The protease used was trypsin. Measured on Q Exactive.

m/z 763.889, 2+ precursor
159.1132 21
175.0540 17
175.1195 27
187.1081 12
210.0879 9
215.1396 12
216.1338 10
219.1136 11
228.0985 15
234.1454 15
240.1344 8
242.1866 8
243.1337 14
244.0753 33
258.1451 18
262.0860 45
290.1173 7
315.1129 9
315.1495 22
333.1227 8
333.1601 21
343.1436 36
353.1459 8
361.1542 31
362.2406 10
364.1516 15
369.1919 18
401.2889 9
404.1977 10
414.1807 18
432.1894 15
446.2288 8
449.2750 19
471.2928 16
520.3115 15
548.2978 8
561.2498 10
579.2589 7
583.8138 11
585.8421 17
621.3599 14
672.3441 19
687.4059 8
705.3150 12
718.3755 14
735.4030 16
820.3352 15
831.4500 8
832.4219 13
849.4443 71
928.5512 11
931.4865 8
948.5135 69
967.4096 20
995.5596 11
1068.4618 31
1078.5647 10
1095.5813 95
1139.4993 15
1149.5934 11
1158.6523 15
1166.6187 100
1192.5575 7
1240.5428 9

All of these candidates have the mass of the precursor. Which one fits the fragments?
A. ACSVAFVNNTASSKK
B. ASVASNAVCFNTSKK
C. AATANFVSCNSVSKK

Option A.

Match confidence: 0.95
Fragment annotation: 1166.6187 -> y11 | 1095.5813 -> y10 | 849.4443 -> y8 | 948.5135 -> y9 | 262.0860 -> b3 | 343.1436 -> b4-H2O | 244.0753 -> b3-H2O | 361.1542 -> b4 | 159.1132 -> int(SV-CO) | 333.1601 -> a4 | 449.2750 -> y4 | 258.1451 -> int(SVA) | 414.1807 -> b5-H2O | 175.0540 -> b2 | 735.4030 -> y7 | 432.1894 -> b5 | 520.3115 -> y5 | 621.3599 -> y6 | 718.3755 -> y7-NH3 | 832.4219 -> y8-NH3 | 187.1081 -> int(SV) | 219.1136 -> int(AF) | 583.8138 -> y11++ | 1149.5934 -> y11-NH3 | 404.1977 -> a5 | 1078.5647 -> y10-NH3 | 561.2498 -> b6-H2O | 362.2406 -> y3 | 216.1338 -> int(SK) | 240.1344 -> int(SVA-H2O) | 931.4865 -> y9-NH3 | 548.2978 -> y10++ | 579.2589 -> b6 | 290.1173 -> int(CSV)